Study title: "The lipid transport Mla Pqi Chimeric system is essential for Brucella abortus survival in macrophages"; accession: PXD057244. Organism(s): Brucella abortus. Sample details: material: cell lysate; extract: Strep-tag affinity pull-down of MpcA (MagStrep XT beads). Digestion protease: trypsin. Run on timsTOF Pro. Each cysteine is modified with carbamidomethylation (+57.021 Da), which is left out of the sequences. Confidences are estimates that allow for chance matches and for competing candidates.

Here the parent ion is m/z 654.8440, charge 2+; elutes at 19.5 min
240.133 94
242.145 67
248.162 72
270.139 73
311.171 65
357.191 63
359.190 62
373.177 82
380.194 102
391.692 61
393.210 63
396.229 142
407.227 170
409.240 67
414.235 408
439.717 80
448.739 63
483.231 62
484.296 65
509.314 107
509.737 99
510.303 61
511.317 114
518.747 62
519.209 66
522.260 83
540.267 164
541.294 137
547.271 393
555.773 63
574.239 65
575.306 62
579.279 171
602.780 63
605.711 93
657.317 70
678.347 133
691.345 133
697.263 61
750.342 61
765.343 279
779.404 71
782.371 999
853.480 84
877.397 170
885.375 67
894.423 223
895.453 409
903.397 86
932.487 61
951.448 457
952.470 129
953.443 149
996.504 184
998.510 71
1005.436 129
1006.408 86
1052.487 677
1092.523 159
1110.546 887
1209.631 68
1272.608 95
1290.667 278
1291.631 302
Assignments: y2 +TK (248.162) | y4 +YE (540.267) | y6 +QN (782.371) | y6++ (391.692) | y7 +I (895.453) | y8 +T (996.504) | y9 +N (1110.546) | y9++ (555.773) | y10 +V (1209.631) | b4 (414.235) | b8 (932.487) | y3-H2O (359.190) | y4-H2O (522.260) | y6-NH3 (765.343) | y7-NH3++ (439.717) | y9-H2O (1092.523) | y9-NH3++ (547.271) | b4-H2O (396.229) | b5-H2O (509.314)
Top candidate: VVNTIQNYETK
How sure: confident, 99%
Explained intensity: 46%; Species: Brucella abortus; Observed mass: 1307.673 Da; Order not fixed by the main ion series: Q6-N7, T10-K11
Probable second peptide in the scan: ASVTGDTVGDPYK (2+), giving y3 (407.227) | y5 (579.279) | y6 (678.347) | y8 (894.423) | y9 (951.448) | y10 (1052.487)